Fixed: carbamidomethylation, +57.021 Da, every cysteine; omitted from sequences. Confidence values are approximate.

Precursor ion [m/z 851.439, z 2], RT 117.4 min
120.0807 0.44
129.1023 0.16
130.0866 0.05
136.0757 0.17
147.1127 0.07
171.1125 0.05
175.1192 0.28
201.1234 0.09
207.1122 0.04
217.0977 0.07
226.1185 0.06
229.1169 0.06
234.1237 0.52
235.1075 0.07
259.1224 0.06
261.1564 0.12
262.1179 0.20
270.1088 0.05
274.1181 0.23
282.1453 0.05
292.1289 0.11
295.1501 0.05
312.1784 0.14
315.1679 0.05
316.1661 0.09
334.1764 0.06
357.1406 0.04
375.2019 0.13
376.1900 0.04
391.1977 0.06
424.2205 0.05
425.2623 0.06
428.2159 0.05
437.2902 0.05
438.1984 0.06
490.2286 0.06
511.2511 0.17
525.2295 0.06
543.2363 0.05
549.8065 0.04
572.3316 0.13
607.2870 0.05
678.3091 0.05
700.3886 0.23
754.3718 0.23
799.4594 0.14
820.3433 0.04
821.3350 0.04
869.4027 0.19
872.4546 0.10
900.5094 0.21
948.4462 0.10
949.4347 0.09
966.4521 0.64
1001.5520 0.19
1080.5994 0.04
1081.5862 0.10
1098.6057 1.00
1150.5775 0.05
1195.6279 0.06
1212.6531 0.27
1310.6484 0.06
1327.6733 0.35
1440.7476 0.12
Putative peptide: NFLDNPTTVQFIHR
Confidence: confident
Modified residues: none | Molecular formula: C77H116N22O22 | Theoretical neutral mass: 1700.8635 Da | Backbone bonds with an ion: 12 of 13 | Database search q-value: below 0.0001 | Measured neutral mass: 1700.863 Da
Peak identities:
120.0807 0.44 "imm. F"
129.1023 0.16 "?"
130.0866 0.05 "?"
136.0757 0.17 "?"
147.1127 0.07 "?"
171.1125 0.05 "?"
175.1192 0.28 "y1"
201.1234 0.09 "int. TV"
207.1122 0.04 "?"
217.0977 0.07 "?"
226.1185 0.06 "?"
229.1169 0.06 "int. LD"
234.1237 0.52 "a2"
235.1075 0.07 "?"
259.1224 0.06 "?"
261.1564 0.12 "?"
262.1179 0.20 "b2"
270.1088 0.05 "?"
274.1181 0.23 "?"
282.1453 0.05 "?"
292.1289 0.11 "?"
295.1501 0.05 "y2-17"
312.1784 0.14 "y2"
315.1679 0.05 "?"
316.1661 0.09 "?"
334.1764 0.06 "?"
357.1406 0.04 "?"
375.2019 0.13 "b3"
376.1900 0.04 "int. FLD"
391.1977 0.06 "?"
424.2205 0.05 "?"
425.2623 0.06 "y3"
428.2159 0.05 "?"
437.2902 0.05 "?"
438.1984 0.06 "?"
490.2286 0.06 "b4"
511.2511 0.17 "?"
525.2295 0.06 "?"
543.2363 0.05 "?"
549.8065 0.04 "y9^2"
572.3316 0.13 "y4"
607.2870 0.05 "?"
678.3091 0.05 "?"
700.3886 0.23 "y5"
754.3718 0.23 "?"
799.4594 0.14 "y6"
820.3433 0.04 "?"
821.3350 0.04 "?"
869.4027 0.19 "?"
872.4546 0.10 "?"
900.5094 0.21 "y7"
948.4462 0.10 "?"
949.4347 0.09 "?"
966.4521 0.64 "?"
1001.5520 0.19 "y8"
1080.5994 0.04 "y9-18"
1081.5862 0.10 "y9-17"
1098.6057 1.00 "y9"
1150.5775 0.05 "?"
1195.6279 0.06 "y10-17"
1212.6531 0.27 "y10"
1310.6484 0.06 "y11-17"
1327.6733 0.35 "y11"
1440.7476 0.12 "y12"

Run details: Species: Schistosoma mansoni. The sample: material: male head; time: adult, 45 days after mouse infection; sex: male. For digestion, trypsin was used.